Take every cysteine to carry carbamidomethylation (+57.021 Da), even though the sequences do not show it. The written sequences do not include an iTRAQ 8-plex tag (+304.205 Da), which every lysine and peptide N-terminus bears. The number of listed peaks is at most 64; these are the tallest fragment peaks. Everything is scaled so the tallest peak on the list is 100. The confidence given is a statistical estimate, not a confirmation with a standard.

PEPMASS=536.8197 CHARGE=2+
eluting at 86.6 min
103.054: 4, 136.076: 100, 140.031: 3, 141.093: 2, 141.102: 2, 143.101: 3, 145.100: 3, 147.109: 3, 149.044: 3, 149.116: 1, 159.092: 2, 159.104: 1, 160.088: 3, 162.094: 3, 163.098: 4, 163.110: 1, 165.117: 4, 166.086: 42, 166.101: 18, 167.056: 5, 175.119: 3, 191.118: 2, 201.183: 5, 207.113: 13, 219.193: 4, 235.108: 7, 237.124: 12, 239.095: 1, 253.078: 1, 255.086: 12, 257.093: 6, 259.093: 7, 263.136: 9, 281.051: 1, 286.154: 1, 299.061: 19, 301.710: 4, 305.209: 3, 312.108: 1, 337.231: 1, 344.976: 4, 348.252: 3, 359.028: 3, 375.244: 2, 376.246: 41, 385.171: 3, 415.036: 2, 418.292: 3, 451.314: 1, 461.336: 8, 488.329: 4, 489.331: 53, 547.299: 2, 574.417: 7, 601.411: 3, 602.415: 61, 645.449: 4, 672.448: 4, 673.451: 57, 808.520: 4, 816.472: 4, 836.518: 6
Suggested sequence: ALLAYAF
Match confidence: 95%
Elemental formula: C46[13C]7H81N10[15N]O12
Cleavages seen: 6 of 6
Peptide ends: one end was not made by the enzyme
Stretches of unproven order: none
Peak labels: {"immonium Y": 136.076, "y1": 166.086, "int AY-CO": 207.113, "int AY": 235.108, "y2": 237.124, "whole tag": 305.209, "a1": 348.252, "b1": 376.246, "a2": 461.336, "b2": 489.331, "a3": 574.417, "b3": 602.415, "b4": 673.451, "a5": 808.520, "b5": 836.518}

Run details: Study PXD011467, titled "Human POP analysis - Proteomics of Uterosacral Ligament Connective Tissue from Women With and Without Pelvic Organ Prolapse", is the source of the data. Species: Homo sapiens. Peptides were produced with trypsin as the protease. MS instrument: Q Exactive.